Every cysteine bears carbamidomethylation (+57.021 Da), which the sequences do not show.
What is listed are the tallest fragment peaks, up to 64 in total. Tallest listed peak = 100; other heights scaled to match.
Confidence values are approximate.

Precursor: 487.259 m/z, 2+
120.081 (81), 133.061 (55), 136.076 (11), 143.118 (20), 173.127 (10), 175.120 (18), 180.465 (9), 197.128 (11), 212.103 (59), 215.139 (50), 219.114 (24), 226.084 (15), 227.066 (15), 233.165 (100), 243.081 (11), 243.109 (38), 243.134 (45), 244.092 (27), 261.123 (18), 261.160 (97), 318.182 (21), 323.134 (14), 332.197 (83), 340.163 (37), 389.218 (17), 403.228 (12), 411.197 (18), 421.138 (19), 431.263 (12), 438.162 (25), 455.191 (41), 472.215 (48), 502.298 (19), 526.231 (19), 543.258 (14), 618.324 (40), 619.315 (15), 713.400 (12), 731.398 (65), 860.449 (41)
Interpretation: LFAVAPNQN, probability 99%
Calculated monoisotopic mass: 972.5029 Da
Intensity explained: 65%
Bond coverage: 6 of 8
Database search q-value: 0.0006
Measured neutral mass: 972.503 Da
Peptide ends: one end was not made by the enzyme
Stretches of unproven order: L1-F2, P6-N7
Interpreted peaks: 133.061 y1; 261.123 y2; 472.215 y4; 543.258 y5; 261.160 b2; 332.197 b3; 431.263 b4; 502.298 b5; 713.400 b7; 243.109 y2-18; 244.092 y2-17; 455.191 y4-17; 526.231 y5-17; 233.165 a2; 212.103 PN internal; 219.114 FA internal; 318.182 FAV internal; 340.163 PNQ internal; 389.218 FAVA internal; 411.197 APNQ internal; 120.081 imm F

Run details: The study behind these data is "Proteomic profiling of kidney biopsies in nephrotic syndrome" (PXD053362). The sample originates from Homo sapiens. Protein cleavage by trypsin. Tandem mass spectra were obtained on Orbitrap Exploris 480 by means of HCD fragmentation.